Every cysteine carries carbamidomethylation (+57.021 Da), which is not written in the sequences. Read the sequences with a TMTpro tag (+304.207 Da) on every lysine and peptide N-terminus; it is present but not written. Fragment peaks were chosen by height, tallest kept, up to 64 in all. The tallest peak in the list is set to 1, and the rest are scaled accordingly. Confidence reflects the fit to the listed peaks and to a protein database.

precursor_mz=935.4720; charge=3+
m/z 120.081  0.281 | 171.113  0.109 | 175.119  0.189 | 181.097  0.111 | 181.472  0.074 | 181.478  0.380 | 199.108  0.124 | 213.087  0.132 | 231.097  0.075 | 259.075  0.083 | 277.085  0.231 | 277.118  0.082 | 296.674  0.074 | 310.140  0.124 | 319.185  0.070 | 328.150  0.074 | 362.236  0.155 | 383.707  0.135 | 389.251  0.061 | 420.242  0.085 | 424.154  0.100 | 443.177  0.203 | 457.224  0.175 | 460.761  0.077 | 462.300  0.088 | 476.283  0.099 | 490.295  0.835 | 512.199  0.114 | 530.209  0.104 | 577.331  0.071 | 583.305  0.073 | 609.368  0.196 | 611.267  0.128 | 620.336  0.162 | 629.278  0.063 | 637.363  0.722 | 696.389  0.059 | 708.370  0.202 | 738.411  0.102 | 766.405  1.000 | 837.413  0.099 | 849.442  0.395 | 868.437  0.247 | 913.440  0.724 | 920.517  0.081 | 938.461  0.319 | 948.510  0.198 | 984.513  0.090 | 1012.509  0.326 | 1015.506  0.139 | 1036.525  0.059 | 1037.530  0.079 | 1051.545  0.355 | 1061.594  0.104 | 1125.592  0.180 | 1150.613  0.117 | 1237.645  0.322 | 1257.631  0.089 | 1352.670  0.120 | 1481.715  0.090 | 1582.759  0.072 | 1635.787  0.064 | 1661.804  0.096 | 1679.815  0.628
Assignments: 175.119 [y1 +R], 389.251 [y3 +TL], 476.283 [y4 +S], 577.331 [y5 +T], 708.370 [y6 +M], 837.413 [y7 +E], 938.461 [y8 +T], 1051.545 [y9 +I], 1150.613 [y10 +V], 1237.645 [y11 +S], 1352.670 [y12 +D], 1481.715 [y13 +E], 1582.759 [y14 +T], 1679.815 [y15 +P], 362.236 [b1 +G], 490.295 [b2 +Q], 637.363 [b3 +F], 766.405 [b4 +E], 913.440 [b5 +M(ox)], 1012.509 [b6 +V], 1125.592 [b7 +I], 1661.804 [y15-H2O], 620.336 [b3-NH3], 849.442 [b5-CH4SO], 948.510 [b6-CH4SO], 1061.594 [b7-CH4SO], 462.300 [a2], 609.368 [a3], 738.411 [a4], 984.513 [a6], 171.113 [internal PT-CO], 181.097 [internal PT-H2O], 199.108 [internal PT], 213.087 [internal TE-H2O], 231.097 [internal TE], 259.075 [internal EM(ox)-H2O], 277.085 [internal EM(ox)], 277.118 [internal FE], 310.140 [internal PTE-H2O], 328.150 [internal PTE], 424.154 [internal FEM(ox)], 443.177 [internal PTED], 530.209 [internal PTEDS], 629.278 [internal PTEDSV], 120.081 [F immonium]
First choice: GQFEM(ox)VIPTEDSVITEMTSTLR (99%)
Calculated mass: 2803.3944 Da
Precursor error: -0.1 ppm
Bonds covered: 20 of 21
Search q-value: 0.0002
Precursor neutral mass: 2803.394 Da

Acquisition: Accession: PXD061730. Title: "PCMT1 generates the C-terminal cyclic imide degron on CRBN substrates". Organisms in this study: Homo sapiens and Mus musculus. The sample: run type: fraction series; material: hippocampus; tmt channels: wild type and Crbn knockout mice (4 each); fraction: 10. Protease used: trypsin. Instrument: Orbitrap Eclipse (fragmentation by HCD).